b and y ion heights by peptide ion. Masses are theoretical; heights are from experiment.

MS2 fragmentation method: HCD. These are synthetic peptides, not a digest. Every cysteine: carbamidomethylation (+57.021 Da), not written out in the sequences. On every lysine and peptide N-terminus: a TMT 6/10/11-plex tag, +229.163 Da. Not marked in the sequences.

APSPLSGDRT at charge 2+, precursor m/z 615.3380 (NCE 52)
120.0655 0.03 = y1
276.1666 0.46 = y2
301.2073 0.79 = b1
391.1936 0.04 = y3
398.2601 0.14 = b2
448.2150 0.04 = y4
485.2921 1.00 = b3
535.2471 0.11 = y5
648.3311 0.06 = y6
695.4290 0.06 = b5
745.3839 0.11 = y7
832.4159 0.04 = y8
929.4687 0.09 = y9

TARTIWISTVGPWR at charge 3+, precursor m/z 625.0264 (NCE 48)
175.1190 1.00 = y1
279.6817 0.18 = b3^2
330.2055 0.06 = b4^2
331.2179 0.33 = b1
361.1983 0.04 = y2
386.7476 0.08 = b5^2
402.2550 0.16 = b2
458.2510 0.07 = y3
479.7872 0.16 = b6^2
515.2725 0.16 = y4
536.3292 0.07 = b7^2
558.3561 0.13 = b3
579.8453 0.11 = b8^2
630.3691 0.12 = b9^2
659.4038 0.05 = b4
715.3886 0.08 = y6
772.4879 0.03 = b5
802.4206 0.22 = y7
915.5047 0.10 = y8
958.5671 0.05 = b6
1101.5840 0.04 = y9

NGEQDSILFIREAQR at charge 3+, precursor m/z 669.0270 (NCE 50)
175.1190 0.94 = y1
303.1775 0.10 = y2
330.1828 0.03 = y5^2
344.2131 0.45 = b1
374.2146 0.28 = y3
386.7249 0.02 = y6^2
401.2346 0.51 = b2
460.2591 0.02 = y7^2
503.2572 0.24 = y4
516.8011 0.02 = y8^2
530.2772 0.91 = b3
573.3431 0.02 = y9^2
616.8591 0.05 = y10^2
658.3358 0.27 = b4
738.4019 0.02 = y12^2
773.3627 1.00 = b5
860.3947 0.35 = b6
973.4788 0.08 = b7
1032.5948 0.01 = y8
1086.5629 0.03 = b8

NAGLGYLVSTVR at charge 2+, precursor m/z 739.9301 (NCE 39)
175.1190 0.91 = y1
274.1874 0.17 = y2
344.2131 0.81 = b1
375.2350 0.09 = y3
415.2502 0.40 = b2
462.2671 0.14 = y4
472.2717 0.44 = b3
561.3355 0.10 = y5
585.3558 0.34 = b4
642.3773 0.60 = b5
674.4196 0.13 = y6
805.4406 1.00 = b6
837.4828 0.07 = y7
894.5043 0.38 = y8
918.5247 0.71 = b7
1007.5884 0.12 = y9
1017.5930 0.27 = b8
1064.6099 0.41 = y10
1104.6251 0.08 = b9
1135.6470 0.36 = y11
1205.6727 0.06 = b10

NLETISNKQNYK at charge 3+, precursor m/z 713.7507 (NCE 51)
344.2131 1.00 = b1
376.2757 0.37 = y1
457.2972 0.33 = b2
539.3391 0.12 = y2
586.3398 0.63 = b3
653.3820 0.09 = y3
687.3875 0.33 = b4
781.4406 0.04 = y4
800.4716 0.07 = b5
887.5035 0.04 = b6
1001.5465 0.02 = b7

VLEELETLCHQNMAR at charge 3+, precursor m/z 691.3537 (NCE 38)
175.1190 0.23 = y1
246.1561 0.08 = y2
329.2386 0.22 = b1
377.1966 0.08 = y3
378.6821 0.22 = y6^2
442.3227 0.19 = b2
458.6974 0.13 = y7^2
491.2395 0.24 = y4
515.2395 0.05 = y8^2
565.7633 0.06 = y9^2
571.3653 0.37 = b3
619.2980 0.42 = y5
630.2846 0.03 = y10^2
686.8267 0.02 = y11^2
700.4079 1.00 = b4
727.3815 0.02 = b10^2
756.3570 0.45 = y6
791.4108 0.03 = b11^2
813.4919 0.41 = b5
848.4323 0.03 = b12^2
872.4113 0.02 = y14^2
916.3876 0.48 = y7
942.5345 0.35 = b6
1029.4717 0.13 = y8
1043.5822 0.18 = b7
1130.5194 0.12 = y9
1156.6663 0.03 = b8
1259.5620 0.06 = y10
1316.6969 0.03 = b9

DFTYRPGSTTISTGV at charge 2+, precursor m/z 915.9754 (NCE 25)
175.1077 0.09 = y2
276.1554 0.16 = y3
345.1971 0.62 = b1
363.1874 0.12 = y4
492.2656 0.13 = b2
577.2956 0.09 = b8^2
593.3132 0.07 = b3
627.8195 0.05 = b9^2
678.3433 0.15 = b10^2
734.8853 0.78 = b11^2
756.3766 0.13 = b4
778.4013 0.64 = b12^2
828.9252 1.00 = b13^2
857.4359 0.77 = b14^2
912.4777 0.39 = b5
919.4731 0.34 = y10
1075.5742 0.06 = y11
1238.6376 0.07 = y12
1339.6852 0.10 = y13
1468.7633 0.08 = b11
1486.7537 0.22 = y14

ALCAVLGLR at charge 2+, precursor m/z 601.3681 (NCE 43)
175.1190 1.00 = y1
288.2030 0.06 = y2
301.2073 0.57 = b1
345.2245 0.13 = y3
414.2914 0.27 = b2
458.3085 0.12 = y4
557.3770 0.06 = y5
574.3220 0.41 = b3
628.4141 0.13 = y6
645.3591 0.84 = b4
744.4276 0.53 = b5
788.4447 0.16 = y7
857.5116 0.13 = b6
901.5288 0.16 = y8
914.5331 0.18 = b7

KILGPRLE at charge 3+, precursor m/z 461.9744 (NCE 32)
148.0604 0.25 = y1
261.1445 0.19 = y2
294.2177 0.58 = b1^2
350.7597 0.53 = b2^2
407.3018 0.69 = b3^2
417.2456 0.02 = y3
435.8125 1.00 = b4^2
484.3389 0.11 = b5^2
514.2984 0.08 = y4
562.3894 0.03 = b6^2
571.3198 0.41 = y5
587.4281 0.02 = b1
684.4039 0.41 = y6
797.4880 0.23 = y7
813.5963 0.03 = b3

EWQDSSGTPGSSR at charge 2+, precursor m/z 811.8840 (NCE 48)
175.1190 0.46 = y1
262.1510 0.11 = y2
349.1830 0.06 = y3
359.2128 1.00 = b1
406.2045 0.04 = y4
503.2572 0.30 = y5
545.2921 0.20 = b2
604.3049 0.02 = y6
661.3264 0.04 = y7
673.3507 0.10 = b3
748.3584 0.03 = y8
788.3776 0.21 = b4
835.3904 0.16 = y9
875.4097 0.05 = b5
950.4174 0.03 = y10
962.4417 0.03 = b6
1019.4631 0.04 = b7
1078.4760 0.02 = y11
1264.5553 0.02 = y12